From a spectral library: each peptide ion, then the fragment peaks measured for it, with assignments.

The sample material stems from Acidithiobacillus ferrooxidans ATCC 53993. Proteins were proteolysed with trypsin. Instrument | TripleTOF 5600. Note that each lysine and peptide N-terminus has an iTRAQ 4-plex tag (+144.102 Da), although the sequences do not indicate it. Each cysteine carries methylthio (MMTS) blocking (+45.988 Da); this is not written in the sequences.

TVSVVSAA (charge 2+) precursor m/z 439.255
110.073;10
120.082;2
131.083;14 = int(SA-CO)
136.078;2
145.110;9 = intact tag
159.077;11 = int(SA)
161.094;9 = y2
169.098;5
175.120;3
187.105;2
218.165;20 = a1
228.151;3
246.159;29 = b1
248.129;3 = y3
268.169;2
273.198;2
280.180;5
291.217;8
292.202;3
301.203;2
317.232;8 = a2
327.211;5 = b2-H2O
345.227;28 = b2
372.239;3
380.217;2
386.243;3
388.268;5
392.238;2
396.241;3
402.246;8
404.264;11 = a3
414.247;100 = b3-H2O
431.280;2
431.284;3
432.259;90 = b3
446.243;5
473.313;2
478.276;2
485.315;8
495.286;2
501.314;4
503.332;20 = a4
513.314;78 = b4-H2O
516.266;2
517.273;4
528.328;3
531.323;60 = b4
561.272;2
563.271;2
575.407;2
602.394;2
603.409;4
630.391;19 = b5
670.368;3
697.352;2
699.414;3 = b6-H2O
699.420;29
717.424;5 = b6
739.447;2
771.453;2
812.470;2
868.466;2
883.521;2
1172.626;3
Confidence: 0.99

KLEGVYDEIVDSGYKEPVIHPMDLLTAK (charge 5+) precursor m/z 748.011
110.072;21 = H immonium
136.076;10 = Y immonium
145.111;10
169.135;8
228.184;8
245.080;7
279.097;6
291.214;33 = y1
330.217;6 = b3++
344.128;22 = int(PMD)
362.250;15 = y2
388.266;100
402.251;12
408.140;6 = int(YDE)
417.304;8 = b1
425.233;15
429.210;6
457.211;12 = int(PMDL)
463.297;25 = y3
487.326;6
572.309;7
576.380;15 = y4
580.311;6
584.392;10
659.416;12
671.421;10
689.458;12 = y5
695.346;6
709.365;11
716.449;31 = b4
787.521;24 = a5
803.490;6
804.492;17 = y6
806.407;8
815.513;8
815.520;16 = b5
824.380;10
831.491;7
831.496;14
875.507;7
902.531;52
905.478;7
921.461;6
923.458;10
935.526;10 = y7
949.493;6
973.585;6
978.575;6 = b6
1001.594;49
1020.509;12
1032.585;29 = y8
1036.543;6
1084.628;11
1093.610;36 = b7
1119.574;6
1133.586;7
1148.626;32
1148.632;18
1194.660;10 = a8
1222.636;13
1222.650;16 = b8
1345.758;8
1508.853;7
1573.845;10
Confidence: 0.99